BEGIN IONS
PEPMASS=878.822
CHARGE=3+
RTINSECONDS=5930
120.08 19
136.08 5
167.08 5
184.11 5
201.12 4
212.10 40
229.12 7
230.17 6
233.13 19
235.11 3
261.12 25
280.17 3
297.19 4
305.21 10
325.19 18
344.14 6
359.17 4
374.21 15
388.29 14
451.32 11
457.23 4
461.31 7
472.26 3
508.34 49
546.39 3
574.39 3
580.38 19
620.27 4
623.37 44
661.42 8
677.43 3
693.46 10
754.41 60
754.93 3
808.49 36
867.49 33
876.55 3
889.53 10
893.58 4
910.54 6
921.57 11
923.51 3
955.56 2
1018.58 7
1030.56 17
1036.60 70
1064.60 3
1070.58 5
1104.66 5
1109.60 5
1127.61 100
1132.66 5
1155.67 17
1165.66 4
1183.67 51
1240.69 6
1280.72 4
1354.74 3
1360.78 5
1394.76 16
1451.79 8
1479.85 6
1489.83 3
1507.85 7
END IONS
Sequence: FK[+304.2071]LDLDFPNLPYLMDGK[+304.2071]
Confidence: confident
Formula: C112[13C]14H194N22[15N]4O32S
Intensity explained: 89%
Cleavages seen: 15 of 16
Neutral mass: 2633.444 Da
Order not shown by the fragments: F1-K2
Assigned peaks: {"y1": 451.32, "y2": 508.34, "y3": 623.37, "y4": 754.41, "y5": 867.49, "y6": 1030.56, "y7": 1127.61, "y8": 1240.69, "y9": 1354.74, "y10": 1451.79, "b2": 580.38, "b3": 693.46, "b4": 808.49, "b5": 921.57, "b6": 1036.60, "b7": 1183.67, "b8": 1280.72, "b9": 1394.76, "b10": 1507.85, "y7-H2O": 1109.60, "b6-H2O": 1018.58, "b7-H2O": 1165.66, "b10-H2O": 1489.83, "a5": 893.58, "a7": 1155.67, "a10": 1479.85, "internal PN-CO": 184.11, "internal LD-CO": 201.12, "internal PN": 212.10, "internal LD": 229.12, "internal PY-CO": 233.13, "internal PY": 261.12, "internal PNL": 325.19, "internal DLD": 344.14, "internal FPN": 359.17, "internal LPY": 374.21, "internal LDLD": 457.23, "internal FPNL": 472.26, "internal K[+304.2071]L": 546.39, "internal PYLMD": 620.27, "internal K[+304.2071]LD": 661.42, "immonium F": 120.08, "immonium Y": 136.08, "cleaved tag": 305.21}

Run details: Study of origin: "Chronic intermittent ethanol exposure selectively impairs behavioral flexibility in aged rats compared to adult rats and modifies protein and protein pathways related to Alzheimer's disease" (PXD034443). Sample source (organism): Rattus norvegicus. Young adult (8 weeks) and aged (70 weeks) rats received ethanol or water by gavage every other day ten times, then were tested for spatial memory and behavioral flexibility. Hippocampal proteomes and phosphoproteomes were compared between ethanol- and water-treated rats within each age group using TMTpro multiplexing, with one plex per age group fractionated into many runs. Conditions of this sample: material: hippocampus; time: young adult (8 weeks old at start); tmt mix: ethanol gavage and water gavage rats; fraction: 12. The proteins had been digested by trypsin. Acquisition was done on Q Exactive HF.